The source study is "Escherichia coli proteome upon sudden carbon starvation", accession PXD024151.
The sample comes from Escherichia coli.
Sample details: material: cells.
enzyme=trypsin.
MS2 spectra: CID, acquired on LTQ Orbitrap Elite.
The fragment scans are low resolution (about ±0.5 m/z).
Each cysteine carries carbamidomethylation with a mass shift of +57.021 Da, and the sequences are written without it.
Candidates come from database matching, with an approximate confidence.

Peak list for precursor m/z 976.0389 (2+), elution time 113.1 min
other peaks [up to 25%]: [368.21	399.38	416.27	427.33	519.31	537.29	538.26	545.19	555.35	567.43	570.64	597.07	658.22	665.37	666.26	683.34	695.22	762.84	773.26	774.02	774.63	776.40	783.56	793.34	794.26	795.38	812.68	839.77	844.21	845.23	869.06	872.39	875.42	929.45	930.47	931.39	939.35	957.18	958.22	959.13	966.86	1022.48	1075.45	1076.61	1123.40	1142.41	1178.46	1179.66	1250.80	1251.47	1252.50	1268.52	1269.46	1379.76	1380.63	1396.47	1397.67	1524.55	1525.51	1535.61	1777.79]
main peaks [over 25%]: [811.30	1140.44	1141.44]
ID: TLLVQQQPNGVDLEGLAR
Certainty: confident
Molecular formula: C84H143N25O28
Precursor error: +5.0 ppm
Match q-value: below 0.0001
Protein match: tRNA 2-selenouridine synthase (selU, Q8XCZ2)
Position in protein: 156-173
Organism: Escherichia coli
Order not shown by the fragments: T1-L2, P8-N9, G15-R18
Annotation: {"1140.44": "y_11", "1141.44": "y_11 13C", "811.30": "b_7", "773.26": "y_7", "1268.52": "y_12", "793.34": "b_7-18", "812.68": "y_15^2+", "1524.55": "y_14", "1396.47": "y_13", "1251.47": "y_12-17", "1178.46": "b_11", "869.06": "y_16^2+", "1123.40": "y_11-17", "658.22": "y_6", "683.34": "b_6", "929.45": "y_9", "1525.51": "y_14 13C", "1269.46": "y_12 13C", "1179.66": "b_11 13C", "1252.50": "y_12-17 13C", "666.26": "b_6-17", "872.39": "y_8", "1535.61": "b_14", "538.26": "b_5-17", "545.19": "y_5", "762.84": "y_14^2+", "930.47": "y_9 13C", "537.29": "b_5-18", "665.37": "b_6-18", "966.86": "precursor-18^2+", "570.64": "y_11^2+", "1022.48": "b_9"}